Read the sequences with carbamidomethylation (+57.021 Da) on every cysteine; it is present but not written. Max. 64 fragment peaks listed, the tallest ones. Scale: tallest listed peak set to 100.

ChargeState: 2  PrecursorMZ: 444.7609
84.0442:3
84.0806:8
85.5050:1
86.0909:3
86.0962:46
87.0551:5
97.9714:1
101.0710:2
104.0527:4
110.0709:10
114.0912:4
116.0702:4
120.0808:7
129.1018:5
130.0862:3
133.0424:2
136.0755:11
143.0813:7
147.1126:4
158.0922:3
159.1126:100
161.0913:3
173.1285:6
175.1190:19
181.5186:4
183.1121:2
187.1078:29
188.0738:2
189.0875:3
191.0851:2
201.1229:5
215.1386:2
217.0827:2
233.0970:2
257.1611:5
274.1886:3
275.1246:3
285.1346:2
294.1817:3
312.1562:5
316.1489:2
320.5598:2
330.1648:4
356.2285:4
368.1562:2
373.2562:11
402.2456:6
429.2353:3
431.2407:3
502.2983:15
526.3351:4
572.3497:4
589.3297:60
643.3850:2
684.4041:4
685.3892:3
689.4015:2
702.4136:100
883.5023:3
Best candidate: SVLSEVVR
Assignment confidence: 0.99
Lower-ranked matches: none
PTMs: none; Chemical formula: C38H69N11O13; Calculated monoisotopic mass: 887.5076 Da; Explained intensity: 77%; Backbone bonds with an ion: 6 of 7; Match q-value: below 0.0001; Protein match: SWI2/SNF2 ISWI-like (AT hook) (TGME49_273870, S8F5C2); Order taken from the database: S1-V2
Assigned peaks:
E-H2O immonium: 84.0442
L/I immonium: 86.0962
y1-NH3: 158.0922
a2: 159.1126
LS-CO internal: 173.1285
y1: 175.1190
LS-H2O internal: 183.1121
b2: 187.1078
SE-CO internal: 189.0875
LS internal: 201.1229
SE internal: 217.0827
y2-NH3: 257.1611
y2: 274.1886
LSE-H2O internal: 312.1562
SEV internal: 316.1489
LSE internal: 330.1648
y3-NH3: 356.2285
y3: 373.2562
VLSE internal: 429.2353
y4: 502.2983
y5: 589.3297
y6-H2O: 684.4041
y6-NH3: 685.3892
y6: 702.4136

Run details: The sample material stems from Toxoplasma gondii ME49. Conditions of this sample: strain: ME49; extract: in-gel tryptic digest. Enzyme: trypsin. Data acquired on Orbitrap Eclipse.